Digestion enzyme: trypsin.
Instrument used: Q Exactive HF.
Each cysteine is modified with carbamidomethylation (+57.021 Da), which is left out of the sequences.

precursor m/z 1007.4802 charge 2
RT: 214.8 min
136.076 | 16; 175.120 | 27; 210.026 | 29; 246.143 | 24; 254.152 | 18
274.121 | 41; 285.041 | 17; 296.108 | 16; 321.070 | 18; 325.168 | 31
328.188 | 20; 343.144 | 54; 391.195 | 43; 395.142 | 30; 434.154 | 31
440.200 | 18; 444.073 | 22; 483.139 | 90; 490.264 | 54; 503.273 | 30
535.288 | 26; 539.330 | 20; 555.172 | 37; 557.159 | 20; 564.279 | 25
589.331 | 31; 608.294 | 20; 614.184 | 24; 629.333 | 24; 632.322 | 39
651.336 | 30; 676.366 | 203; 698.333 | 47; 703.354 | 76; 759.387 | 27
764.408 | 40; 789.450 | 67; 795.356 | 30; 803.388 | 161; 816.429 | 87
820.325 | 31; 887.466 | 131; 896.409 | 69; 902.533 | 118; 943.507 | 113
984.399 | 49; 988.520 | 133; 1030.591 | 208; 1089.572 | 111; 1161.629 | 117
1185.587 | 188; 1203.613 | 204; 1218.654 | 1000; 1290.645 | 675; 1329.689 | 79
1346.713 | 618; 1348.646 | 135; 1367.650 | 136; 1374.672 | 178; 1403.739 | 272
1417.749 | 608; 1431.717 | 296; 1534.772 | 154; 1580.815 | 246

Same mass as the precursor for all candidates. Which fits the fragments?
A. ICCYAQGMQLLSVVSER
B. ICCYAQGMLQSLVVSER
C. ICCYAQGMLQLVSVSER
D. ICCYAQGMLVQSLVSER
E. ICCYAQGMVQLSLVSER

A; ICCYAQGMQLLSVVSER. b and y ions that find a matching peak: 15 for A, 13 for B, 13 for C, 11 for D and 11 for E.

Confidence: confident, 99%
Matched peaks: y1 = 175.120, y3 = 391.195, y4 = 490.264, y5 = 589.331, y6 = 676.366, y7 = 789.450, y8 = 902.533, y9 = 1030.591, y10 = 1161.629, y11 = 1218.654, y12 = 1346.713, y13 = 1417.749, y14 = 1580.815, b2 = 274.121, b3 = 434.154, y12-NH3 = 1329.689, internal CC = 321.070, internal CYA = 395.142, internal CCYA = 555.172, Y immonium = 136.076